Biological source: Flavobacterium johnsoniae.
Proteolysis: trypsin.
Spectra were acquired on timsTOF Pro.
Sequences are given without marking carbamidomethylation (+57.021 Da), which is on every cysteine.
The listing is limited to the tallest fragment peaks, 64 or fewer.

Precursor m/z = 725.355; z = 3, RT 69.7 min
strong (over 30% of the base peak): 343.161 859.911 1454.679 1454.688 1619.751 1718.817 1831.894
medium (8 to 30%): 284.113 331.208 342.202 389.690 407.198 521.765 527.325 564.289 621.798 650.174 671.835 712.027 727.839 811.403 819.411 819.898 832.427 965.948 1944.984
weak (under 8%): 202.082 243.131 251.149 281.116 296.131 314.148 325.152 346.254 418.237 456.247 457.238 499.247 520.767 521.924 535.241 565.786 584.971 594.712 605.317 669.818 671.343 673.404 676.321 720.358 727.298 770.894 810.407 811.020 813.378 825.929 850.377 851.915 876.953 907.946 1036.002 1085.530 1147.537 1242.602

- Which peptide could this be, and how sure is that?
  NDIIVYDVDSHACIIDGVR (secure, 99%)

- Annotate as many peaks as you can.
  202.082 = a2, 325.152 = b3-H2O, 331.208 = y3, 342.202 = int DII, 343.161 = b3, 456.247 = b4, 520.767 = y9++, 564.289 = y10++, 621.798 = y11++, 671.343 = y12++, 832.427 = y7, 859.911 = y15++, 907.946 = y16-NH3++, 1242.602 = y11, 1619.751 = y14, 1718.817 = y15, 1831.894 = y16, 1944.984 = y17